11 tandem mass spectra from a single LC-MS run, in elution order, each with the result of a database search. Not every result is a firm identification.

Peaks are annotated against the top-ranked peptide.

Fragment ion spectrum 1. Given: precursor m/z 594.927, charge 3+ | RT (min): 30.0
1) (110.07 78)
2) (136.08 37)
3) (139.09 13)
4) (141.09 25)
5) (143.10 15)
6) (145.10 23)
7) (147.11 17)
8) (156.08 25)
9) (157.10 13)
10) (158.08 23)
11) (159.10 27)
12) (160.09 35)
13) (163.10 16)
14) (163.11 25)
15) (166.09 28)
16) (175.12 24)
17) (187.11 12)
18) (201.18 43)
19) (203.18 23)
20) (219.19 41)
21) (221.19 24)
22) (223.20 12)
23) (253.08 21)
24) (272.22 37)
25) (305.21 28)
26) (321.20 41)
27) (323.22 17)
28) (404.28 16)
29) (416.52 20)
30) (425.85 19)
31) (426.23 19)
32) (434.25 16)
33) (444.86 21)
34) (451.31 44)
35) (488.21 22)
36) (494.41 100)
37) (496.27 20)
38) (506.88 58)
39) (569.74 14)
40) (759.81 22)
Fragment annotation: 110.07 (H immonium); 136.08 (Y immonium); 166.09 (y1+); 305.21 (intact tag); 434.25 (b1+); 488.21 (b5++); 569.74 (b6++); 759.81 (b10++)
ID: (itraq8)-EC(cam)EHDYHGADVF (toss-up, 60%)

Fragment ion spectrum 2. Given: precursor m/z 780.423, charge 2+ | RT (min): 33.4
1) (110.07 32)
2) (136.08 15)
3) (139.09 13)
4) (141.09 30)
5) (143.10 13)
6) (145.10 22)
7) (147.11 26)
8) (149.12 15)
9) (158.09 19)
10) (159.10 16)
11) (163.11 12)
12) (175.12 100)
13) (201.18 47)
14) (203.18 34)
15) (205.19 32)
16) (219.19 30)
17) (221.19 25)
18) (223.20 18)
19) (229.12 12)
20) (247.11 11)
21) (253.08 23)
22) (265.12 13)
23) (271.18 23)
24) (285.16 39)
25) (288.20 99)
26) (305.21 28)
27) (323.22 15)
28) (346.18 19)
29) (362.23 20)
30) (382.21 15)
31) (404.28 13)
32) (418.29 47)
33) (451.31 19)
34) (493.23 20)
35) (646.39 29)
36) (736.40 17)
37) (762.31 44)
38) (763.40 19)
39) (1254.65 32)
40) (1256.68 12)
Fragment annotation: 158.09 (y1-NH3+); 175.12 (y1+); 271.18 (y2-NH3+); 288.20 (y2+); 362.23 (b1+); 646.39 (y6+)
ID: (itraq8)-GTFTSDGTTVLR as its M+1 isotope (likely, 75%)

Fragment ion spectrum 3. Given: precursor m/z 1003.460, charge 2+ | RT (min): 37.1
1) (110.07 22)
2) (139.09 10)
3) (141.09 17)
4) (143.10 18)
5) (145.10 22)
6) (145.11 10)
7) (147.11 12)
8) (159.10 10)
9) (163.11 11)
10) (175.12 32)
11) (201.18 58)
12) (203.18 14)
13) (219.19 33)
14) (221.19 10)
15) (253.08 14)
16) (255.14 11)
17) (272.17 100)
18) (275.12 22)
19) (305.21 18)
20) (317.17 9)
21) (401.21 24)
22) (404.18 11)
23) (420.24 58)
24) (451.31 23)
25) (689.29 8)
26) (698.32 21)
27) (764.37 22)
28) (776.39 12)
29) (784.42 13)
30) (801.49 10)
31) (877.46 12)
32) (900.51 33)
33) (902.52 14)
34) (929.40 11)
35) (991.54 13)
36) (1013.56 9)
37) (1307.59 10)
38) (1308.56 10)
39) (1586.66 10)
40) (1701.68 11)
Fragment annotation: 110.07 (H immonium); 175.12 (y1+); 255.14 (y2-NH3+); 272.17 (y2+); 401.21 (y3+); 420.24 (b1+); 698.32 (b3+); 776.39 (y6+); 929.40 (b5+); 1307.59 (y10+); 1586.66 (b10-H2O+)
ID: (itraq8)-DYDC(cam)AHYFIDEPR as its M+1 isotope (near certain, 99%)

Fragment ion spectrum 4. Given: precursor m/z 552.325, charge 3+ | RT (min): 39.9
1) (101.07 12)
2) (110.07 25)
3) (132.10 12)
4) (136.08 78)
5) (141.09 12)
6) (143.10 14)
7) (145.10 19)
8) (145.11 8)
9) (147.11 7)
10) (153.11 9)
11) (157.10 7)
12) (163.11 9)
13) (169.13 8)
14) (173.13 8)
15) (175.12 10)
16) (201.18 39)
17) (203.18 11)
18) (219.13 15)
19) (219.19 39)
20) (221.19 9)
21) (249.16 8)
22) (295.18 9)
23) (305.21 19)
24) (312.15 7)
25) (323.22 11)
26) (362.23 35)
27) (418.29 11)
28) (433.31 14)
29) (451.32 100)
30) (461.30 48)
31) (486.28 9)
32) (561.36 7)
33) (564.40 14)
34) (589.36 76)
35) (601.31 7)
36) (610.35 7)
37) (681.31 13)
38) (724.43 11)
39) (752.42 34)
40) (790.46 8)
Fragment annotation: 101.07 (Q immonium); 136.08 (Y immonium); 305.21 (intact tag); 362.23 (b1+); 433.31 (a2+); 451.32 (y1+); 461.30 (b2+); 561.36 (a3+); 564.40 (y2+); 589.36 (b3+); 724.43 (a4+); 752.42 (b4+); 790.46 (y4+)
ID: (itraq8)-GVQYLN(-nh3)EIK(itraq8) (likely, 70%)

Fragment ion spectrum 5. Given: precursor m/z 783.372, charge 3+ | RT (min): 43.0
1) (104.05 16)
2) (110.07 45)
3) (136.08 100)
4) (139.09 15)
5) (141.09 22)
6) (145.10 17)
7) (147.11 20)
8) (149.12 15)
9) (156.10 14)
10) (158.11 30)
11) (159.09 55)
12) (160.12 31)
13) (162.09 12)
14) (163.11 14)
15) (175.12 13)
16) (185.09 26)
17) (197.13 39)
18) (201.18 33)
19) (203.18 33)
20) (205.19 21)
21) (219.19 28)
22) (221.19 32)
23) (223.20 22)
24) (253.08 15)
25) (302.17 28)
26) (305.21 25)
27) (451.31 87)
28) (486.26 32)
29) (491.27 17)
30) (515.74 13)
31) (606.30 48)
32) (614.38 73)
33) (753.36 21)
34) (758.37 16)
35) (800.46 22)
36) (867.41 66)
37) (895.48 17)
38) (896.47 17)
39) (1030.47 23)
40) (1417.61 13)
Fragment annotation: 104.05 (M immonium); 136.08 (Y immonium); 159.09 (W immonium); 305.21 (intact tag); 451.31 (y1+); 491.27 (b2+); 606.30 (b3+); 614.38 (y2+); 753.36 (b4+); 800.46 (y3+); 867.41 (b5+); 1030.47 (b6+); 1417.61 (b10+)
ID: (itraq8)-GEDFNYQSGDMWYK(itraq8) (near certain, 99%)

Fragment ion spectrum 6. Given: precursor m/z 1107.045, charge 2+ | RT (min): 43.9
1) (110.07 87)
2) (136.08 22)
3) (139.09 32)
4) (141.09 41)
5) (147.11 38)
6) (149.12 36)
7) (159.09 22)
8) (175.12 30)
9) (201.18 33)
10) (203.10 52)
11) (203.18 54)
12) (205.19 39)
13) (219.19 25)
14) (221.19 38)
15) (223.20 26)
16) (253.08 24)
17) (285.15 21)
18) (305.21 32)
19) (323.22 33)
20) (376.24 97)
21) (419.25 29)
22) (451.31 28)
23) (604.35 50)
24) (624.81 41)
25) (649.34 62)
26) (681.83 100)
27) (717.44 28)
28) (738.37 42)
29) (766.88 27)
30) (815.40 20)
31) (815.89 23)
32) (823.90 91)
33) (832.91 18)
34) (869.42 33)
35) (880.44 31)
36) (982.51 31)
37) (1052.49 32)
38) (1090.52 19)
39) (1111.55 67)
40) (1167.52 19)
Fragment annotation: 110.07 (H immonium); 136.08 (Y immonium); 285.15 (internal NLG); 376.24 (b1+); 624.81 (b9++); 649.34 (b4+); 681.83 (b10++); 738.37 (b11++); 766.88 (b12++); 815.40 (b13-NH3++); 815.89 (b13-NH3++ iso1); 823.90 (b13++); 869.42 (b6+); 880.44 (b14++); 982.51 (b7+); 1111.55 (b8+)
ID: (itraq8)-ATGDGYLEHNLGNIYNSA (near certain, 99%)

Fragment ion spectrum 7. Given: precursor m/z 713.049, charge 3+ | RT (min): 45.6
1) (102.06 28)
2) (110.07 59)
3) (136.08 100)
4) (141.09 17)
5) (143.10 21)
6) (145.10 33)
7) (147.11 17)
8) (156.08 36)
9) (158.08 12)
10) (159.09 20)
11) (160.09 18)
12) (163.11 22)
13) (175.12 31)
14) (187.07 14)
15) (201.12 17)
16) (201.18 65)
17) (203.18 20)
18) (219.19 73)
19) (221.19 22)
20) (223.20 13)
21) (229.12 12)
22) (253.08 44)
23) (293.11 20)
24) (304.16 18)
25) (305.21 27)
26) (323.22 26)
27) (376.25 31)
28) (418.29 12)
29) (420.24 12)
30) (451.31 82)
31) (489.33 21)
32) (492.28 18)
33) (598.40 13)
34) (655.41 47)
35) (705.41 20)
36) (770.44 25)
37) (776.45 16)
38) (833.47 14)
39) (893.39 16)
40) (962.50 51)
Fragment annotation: 102.06 (E immonium); 136.08 (Y immonium); 376.25 (b1+); 451.31 (y1+); 489.33 (b2+); 655.41 (y3+); 705.41 (b4+); 770.44 (y4+); 776.45 (b5+); 833.47 (b6+); 962.50 (b7+)
ID: (itraq8)-ALSEAGEYELN(deam)GFK(itraq8) (very likely, 90%)

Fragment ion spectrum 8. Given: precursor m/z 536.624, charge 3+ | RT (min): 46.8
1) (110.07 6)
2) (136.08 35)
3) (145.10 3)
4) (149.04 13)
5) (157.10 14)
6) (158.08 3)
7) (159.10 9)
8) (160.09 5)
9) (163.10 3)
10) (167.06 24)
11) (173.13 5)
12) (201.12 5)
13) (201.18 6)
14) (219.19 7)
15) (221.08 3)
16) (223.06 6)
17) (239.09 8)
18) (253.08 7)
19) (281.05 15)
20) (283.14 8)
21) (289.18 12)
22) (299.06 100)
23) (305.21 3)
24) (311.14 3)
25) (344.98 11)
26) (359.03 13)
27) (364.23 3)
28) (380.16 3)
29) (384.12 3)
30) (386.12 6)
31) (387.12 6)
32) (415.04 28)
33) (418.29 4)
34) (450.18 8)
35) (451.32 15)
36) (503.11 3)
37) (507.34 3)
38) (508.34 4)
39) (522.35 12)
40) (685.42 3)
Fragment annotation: 136.08 (Y immonium); 283.14 (a2+); 311.14 (b2+); 380.16 (b3-H2O+); 451.32 (y1+); 522.35 (y2+); 685.42 (y3+)
ID: FYSLLDPSYAK(itraq8) (likely, 70%)

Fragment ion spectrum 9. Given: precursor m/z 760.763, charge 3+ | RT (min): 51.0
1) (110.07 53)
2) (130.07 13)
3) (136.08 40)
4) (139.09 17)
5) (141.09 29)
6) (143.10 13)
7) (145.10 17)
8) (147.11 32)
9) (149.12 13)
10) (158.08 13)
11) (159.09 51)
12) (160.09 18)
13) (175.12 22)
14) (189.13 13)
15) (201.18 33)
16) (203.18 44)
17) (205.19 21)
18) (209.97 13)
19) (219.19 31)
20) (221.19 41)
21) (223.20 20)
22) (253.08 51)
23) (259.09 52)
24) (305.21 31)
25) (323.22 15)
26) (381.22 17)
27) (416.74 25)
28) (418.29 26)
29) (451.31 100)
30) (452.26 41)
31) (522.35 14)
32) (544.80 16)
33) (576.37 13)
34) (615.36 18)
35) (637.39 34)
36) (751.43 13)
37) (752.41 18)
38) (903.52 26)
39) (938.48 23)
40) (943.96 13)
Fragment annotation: 159.09 (W immonium); 418.29 (b1+); 451.31 (y1+); 522.35 (y2+); 637.39 (y3+); 751.43 (y11-H2O++); 752.41 (y4+); 903.52 (b6+); 938.48 (y5+)
ID: (itraq8)-LTNQAAVNLIWDDAK(itraq8) (near certain, 99%)

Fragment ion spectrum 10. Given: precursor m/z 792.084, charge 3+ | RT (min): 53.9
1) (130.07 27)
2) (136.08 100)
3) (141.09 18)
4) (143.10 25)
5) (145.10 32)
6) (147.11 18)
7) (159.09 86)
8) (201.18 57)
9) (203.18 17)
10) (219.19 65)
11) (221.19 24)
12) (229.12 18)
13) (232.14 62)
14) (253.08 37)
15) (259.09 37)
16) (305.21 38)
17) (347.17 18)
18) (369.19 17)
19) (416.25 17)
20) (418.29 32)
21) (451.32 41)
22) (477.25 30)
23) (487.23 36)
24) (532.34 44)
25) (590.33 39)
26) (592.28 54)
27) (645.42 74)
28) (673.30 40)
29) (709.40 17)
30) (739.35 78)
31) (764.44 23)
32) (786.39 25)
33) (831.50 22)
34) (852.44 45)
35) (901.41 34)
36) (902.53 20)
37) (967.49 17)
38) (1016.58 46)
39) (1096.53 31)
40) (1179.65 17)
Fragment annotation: 136.08 (Y immonium); 159.09 (W immonium); 259.09 (y2-H2O+); 418.29 (b1+); 532.34 (b2+); 645.42 (b3+); 709.40 (y3+); 831.50 (b4+); 902.53 (b5+); 967.49 (y5+); 1016.58 (b6+); 1096.53 (y6+); 1179.65 (b7+)
ID: (itraq8)-LNIWANYVEEEK(itraq8)EE (near certain, 99%)

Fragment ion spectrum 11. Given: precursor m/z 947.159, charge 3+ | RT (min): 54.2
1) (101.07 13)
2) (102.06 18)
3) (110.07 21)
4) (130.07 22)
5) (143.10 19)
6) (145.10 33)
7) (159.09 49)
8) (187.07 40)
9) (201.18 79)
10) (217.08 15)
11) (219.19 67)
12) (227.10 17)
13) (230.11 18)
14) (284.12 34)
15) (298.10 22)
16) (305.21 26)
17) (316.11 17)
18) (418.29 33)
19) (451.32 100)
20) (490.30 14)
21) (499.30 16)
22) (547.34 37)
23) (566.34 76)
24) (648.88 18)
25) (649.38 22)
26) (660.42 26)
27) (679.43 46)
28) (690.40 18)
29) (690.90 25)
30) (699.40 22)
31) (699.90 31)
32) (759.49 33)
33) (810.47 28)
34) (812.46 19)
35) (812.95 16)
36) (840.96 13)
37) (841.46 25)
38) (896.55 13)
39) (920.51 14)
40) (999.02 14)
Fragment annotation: 101.07 (Q immonium); 102.06 (E immonium); 451.32 (y1+)
ID: (itraq8)-EYC(pam)QAAEGELVAITTATDFK(itraq8) (long shot, 30%); (itraq8)-ITNRSGGGSVDM(ox)SNYSTPSRK(itraq8) as its M+1 isotope (long shot, 10%)
Different peptides fit this precursor.

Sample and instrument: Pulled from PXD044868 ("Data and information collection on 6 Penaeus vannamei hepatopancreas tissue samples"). The sample under study is from Penaeus vannamei. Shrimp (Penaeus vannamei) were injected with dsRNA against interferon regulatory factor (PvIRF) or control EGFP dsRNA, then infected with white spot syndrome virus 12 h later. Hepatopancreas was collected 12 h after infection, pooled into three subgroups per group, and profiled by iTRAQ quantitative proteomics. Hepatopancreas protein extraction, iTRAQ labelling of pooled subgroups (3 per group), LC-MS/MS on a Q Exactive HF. Experimental condition: material: hepatopancreas; treatment: white spot syndrome virus infection; time: 12 h post infection. Digested with trypsin. MS used: Q Exactive HF.